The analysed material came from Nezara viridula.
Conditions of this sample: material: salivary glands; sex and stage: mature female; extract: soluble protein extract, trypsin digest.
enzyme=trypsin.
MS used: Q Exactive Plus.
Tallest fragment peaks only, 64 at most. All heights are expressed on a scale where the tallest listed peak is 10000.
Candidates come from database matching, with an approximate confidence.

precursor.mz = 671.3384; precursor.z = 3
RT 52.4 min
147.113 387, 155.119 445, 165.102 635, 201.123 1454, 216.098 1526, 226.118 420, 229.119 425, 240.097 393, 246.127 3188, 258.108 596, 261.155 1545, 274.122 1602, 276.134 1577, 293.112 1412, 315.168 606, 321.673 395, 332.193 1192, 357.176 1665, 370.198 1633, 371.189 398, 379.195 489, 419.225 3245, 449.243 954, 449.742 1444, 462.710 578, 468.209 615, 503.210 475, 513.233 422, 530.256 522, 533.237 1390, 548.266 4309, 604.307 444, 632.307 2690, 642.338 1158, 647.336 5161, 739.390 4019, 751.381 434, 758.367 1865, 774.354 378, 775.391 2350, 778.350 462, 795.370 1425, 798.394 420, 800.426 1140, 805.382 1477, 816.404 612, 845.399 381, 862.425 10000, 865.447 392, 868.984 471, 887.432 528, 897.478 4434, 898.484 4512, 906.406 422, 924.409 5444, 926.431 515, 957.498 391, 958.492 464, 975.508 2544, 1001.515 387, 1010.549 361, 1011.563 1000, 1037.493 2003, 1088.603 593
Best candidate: FQQEVYELLSQVESANK
Estimated confidence: near certain
Mods: none | Chemical formula: C89H138N22O31 | Precursor mass error: +1.8 ppm | Cleavages seen: 14 of 16 | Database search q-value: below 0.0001 | Source protein: Paramyosin (NEZAVI_LOCUS5173, A0A9P0EAR6) | Protein positions: 193-209 | Protein's organism: Nezara viridula
Fragment ions:
862.425: y8
924.409: b7
647.336: y6
548.266: y5
419.225: y4
632.307: b5
975.508: y9
775.391: y7
1037.493: b8
758.367: y7-17
357.176: int. QEV
276.134: b2
261.155: y2
216.098: int. SQ
201.123: int. LS
795.370: b6
293.112: int. YE
533.237: b4
332.193: y3
315.168: y3-17
258.108: int. QE
1088.603: y10
530.256: y5-18
379.195: y7-18(2+)
958.492: y9-17
604.307: a5
229.119: int. EV
906.406: b7-18
240.097: int. QE-18
957.498: y9-18
147.113: y1
845.399: y8-17